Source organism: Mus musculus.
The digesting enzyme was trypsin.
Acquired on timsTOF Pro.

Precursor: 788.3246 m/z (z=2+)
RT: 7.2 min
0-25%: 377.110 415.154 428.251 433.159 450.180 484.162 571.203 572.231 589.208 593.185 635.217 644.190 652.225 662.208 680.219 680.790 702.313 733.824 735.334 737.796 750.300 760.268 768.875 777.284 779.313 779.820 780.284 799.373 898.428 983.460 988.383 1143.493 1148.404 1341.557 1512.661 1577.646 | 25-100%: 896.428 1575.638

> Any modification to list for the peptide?
Yes: carbamidomethylation on C5 and carbamidomethylation on C11.

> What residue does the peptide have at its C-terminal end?
Residue: lysine (K).

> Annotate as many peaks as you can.
377.110: int(SEC(cam)); 415.154: b4-H2O; 428.251: y4; 433.159: b4; 593.185: b5; 652.225: a6; 662.208: b6-H2O; 680.219: b6; 702.313: y7; 737.796: y14++; 777.284: b7; 779.313: precursor-H2O++; 779.820: precursor-NH3++; 799.373: y8; 896.428: y9; 983.460: y10; 988.383: b10; 1143.493: y11; 1148.404: b11; 1341.557: y13-H2O; 1575.638: precursor

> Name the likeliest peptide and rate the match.
TDSEC(cam)SPPGGC(cam)PPSK, near certain, 99%

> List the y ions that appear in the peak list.
y4, y7, y8, y9, y10, y11 and y14.

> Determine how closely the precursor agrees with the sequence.
Error +0.3 ppm vs. calculated m/z 788.3243.

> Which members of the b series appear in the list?
b4, b5, b6, b7, b10 and b11.

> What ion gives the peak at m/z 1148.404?
The m/z 1148.404 peak is b11, meaning the first 11 residues (TDSECSPPGGC), charge 1+.